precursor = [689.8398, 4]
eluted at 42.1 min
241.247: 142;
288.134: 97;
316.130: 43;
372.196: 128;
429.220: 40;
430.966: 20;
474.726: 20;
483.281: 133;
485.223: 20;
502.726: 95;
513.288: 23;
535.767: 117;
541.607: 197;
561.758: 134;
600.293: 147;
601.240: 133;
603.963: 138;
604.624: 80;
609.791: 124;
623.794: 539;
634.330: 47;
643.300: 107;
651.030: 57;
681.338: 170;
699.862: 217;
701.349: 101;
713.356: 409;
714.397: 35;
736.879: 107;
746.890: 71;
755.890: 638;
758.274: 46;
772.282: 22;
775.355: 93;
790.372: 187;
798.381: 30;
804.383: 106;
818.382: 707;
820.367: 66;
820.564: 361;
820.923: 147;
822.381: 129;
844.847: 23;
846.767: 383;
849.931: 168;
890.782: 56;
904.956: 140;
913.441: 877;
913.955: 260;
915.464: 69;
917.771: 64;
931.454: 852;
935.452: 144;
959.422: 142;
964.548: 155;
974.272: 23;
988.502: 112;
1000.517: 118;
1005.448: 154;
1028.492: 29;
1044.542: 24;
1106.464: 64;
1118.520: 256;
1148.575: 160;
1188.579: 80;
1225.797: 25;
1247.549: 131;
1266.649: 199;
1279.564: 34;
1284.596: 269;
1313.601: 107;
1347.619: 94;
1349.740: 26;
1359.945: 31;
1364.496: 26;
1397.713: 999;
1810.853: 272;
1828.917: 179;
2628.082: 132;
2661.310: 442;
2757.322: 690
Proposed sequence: SMGGKEDLIWELLN(-17.03)QAQEHFGKDK 0.15; SMGGKEDLIWELLNQ(-17.03)AQEHFGKDK 0.10
Measured neutral mass: 2755.330 Da
Interpreted peaks for the first candidate:
988.502	y8
1284.596	y11
755.890	y13^2+
913.441	y15^2+
1148.575	y19^2+
846.767	y22^3+
818.382	b8
931.454	b9
623.794	b11^2+
736.879	b13^2+
746.890	y13-18^2+

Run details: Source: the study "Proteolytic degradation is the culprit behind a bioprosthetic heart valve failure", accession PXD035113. Organism(s): Homo sapiens. Digestion was done with trypsin. What were the spectra measured on? maXis.